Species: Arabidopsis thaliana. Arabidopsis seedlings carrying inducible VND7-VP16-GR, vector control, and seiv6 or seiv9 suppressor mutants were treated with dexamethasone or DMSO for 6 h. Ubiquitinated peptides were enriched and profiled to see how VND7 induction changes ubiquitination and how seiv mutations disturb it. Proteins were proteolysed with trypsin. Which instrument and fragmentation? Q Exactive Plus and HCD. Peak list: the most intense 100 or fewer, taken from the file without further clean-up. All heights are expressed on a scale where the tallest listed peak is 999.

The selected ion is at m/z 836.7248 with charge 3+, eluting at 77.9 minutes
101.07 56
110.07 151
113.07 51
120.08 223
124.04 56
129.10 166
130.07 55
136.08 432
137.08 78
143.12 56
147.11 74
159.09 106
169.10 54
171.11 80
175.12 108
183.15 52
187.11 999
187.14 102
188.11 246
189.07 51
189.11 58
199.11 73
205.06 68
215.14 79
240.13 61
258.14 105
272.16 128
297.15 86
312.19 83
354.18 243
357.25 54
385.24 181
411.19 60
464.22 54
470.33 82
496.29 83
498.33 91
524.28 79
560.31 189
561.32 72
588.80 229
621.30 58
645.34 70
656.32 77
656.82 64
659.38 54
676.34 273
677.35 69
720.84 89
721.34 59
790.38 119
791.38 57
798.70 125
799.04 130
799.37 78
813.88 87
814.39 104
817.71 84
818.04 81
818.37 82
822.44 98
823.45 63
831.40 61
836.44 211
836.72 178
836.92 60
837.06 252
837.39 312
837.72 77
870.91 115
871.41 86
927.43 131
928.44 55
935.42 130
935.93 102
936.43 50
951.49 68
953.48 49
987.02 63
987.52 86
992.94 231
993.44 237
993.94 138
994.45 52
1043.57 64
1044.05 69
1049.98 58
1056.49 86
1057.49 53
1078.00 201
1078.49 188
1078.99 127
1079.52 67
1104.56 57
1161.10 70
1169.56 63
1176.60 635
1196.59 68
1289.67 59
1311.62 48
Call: (pyro)-QK(gg)GIDENWEAALEHNPEGFAR (99%)
Modified residues: cyclisation to pyroglutamate on the N-terminus and a diglycine remnant of ubiquitin on K2; Formula: C109H158N32O37; Theoretical neutral mass: 2507.1466 Da; Explained intensity: 42%; Bond coverage: 14 of 20; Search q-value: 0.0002; Precursor neutral mass: 2507.153 Da; Residues whose order the peaks leave open: Q1-K2, P16-A20
Annotated peaks: immonium Q at 101.07, immonium H at 110.07, immonium F at 120.08, immonium W at 159.09, y1+ at 175.12, b2+ at 354.18, b3+ at 411.19, y8++ at 464.22, b4+ at 524.28, b5-H2O+ at 621.30, y12++ at 656.32, y12++ isotope at 656.82, y6+ at 676.34, y6+ isotope at 677.35, y13++ at 720.84, y13++ isotope at 721.34, y7+ at 790.38, y7+ isotope at 791.38, y14++ at 813.88, y14++ isotope at 814.39, precursor+++ at 836.72, precursor+++ isotope at 837.06, precursor+++ 2nd isotope at 837.39, precursor+++ 3rd isotope at 837.72, y15++ at 870.91, y15++ isotope at 871.41, y8+ at 927.43, y8+ isotope at 928.44, y16++ at 935.42, y16++ isotope at 935.93, y16++ 2nd isotope at 936.43, y17++ at 992.94, y17++ isotope at 993.44, y17++ 2nd isotope at 993.94, y9+ at 1056.49, y9+ isotope at 1057.49, y19++ at 1078.00, y19++ isotope at 1078.49, y19++ 2nd isotope at 1078.99, y10+ at 1169.56, y12+ at 1311.62
Probably mixed in: TGLLLPGYQQDLVTR (2+, m/z 837.47): b3+ at 272.16, b4+ at 385.24, b5+ at 498.33, y10+ at 1176.60